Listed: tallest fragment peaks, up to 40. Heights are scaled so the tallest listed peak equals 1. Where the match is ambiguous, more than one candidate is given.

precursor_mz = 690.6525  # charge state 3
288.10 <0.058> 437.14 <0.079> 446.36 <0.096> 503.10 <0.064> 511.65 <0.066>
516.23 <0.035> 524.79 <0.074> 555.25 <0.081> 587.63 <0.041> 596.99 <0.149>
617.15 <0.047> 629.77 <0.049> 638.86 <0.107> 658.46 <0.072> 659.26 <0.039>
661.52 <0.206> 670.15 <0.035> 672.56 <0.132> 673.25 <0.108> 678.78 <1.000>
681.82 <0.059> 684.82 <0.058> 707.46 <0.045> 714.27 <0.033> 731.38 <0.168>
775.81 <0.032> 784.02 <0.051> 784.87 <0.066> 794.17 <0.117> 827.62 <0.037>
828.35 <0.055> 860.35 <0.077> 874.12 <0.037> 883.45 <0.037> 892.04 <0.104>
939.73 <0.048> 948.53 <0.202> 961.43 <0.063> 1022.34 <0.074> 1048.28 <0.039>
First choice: [TMT6plex]-SGSMDSPMSTENNSQLR [99%]
Explained intensity: 39% | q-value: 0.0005 | From protein: von Willebrand factor A domain-containing protein 5A (Vwa5a, Q99KC8) | Protein's organism: Mus musculus
Ion assignments:
- 288.10: y2 +LR
- 617.15: y5 +NSQ
- 731.38: y6 +N
- 860.35: y7 +E
- 961.43: y8 +T
- 1048.28: y9 +S
- 524.79: y9 2+
- 638.86: y11 2+ +PM
- 794.17: b6
- 446.36: b7 2+ +P
- 1022.34: b8 +M
- 511.65: b8 2+
- 555.25: b9 2+ +S
- 670.15: b11 2+ +TE
- 892.04: b15 2+
- 948.53: b16 2+ +L
- 714.27: y6-NH3
- 673.25: y12-H2O 2+

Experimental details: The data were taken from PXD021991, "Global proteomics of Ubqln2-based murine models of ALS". Species listed for the study: Homo sapiens and Mus musculus. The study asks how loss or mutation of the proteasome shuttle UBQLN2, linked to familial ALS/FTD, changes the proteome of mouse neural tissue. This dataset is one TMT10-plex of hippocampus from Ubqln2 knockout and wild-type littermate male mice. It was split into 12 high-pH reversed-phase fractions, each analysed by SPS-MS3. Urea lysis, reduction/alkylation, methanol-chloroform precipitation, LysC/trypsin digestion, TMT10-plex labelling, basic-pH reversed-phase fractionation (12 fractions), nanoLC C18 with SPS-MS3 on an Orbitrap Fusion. The protease used was trypsin. Fragmentation was done with CID. Fragment masses are of low resolution, good to about 0.5 m/z.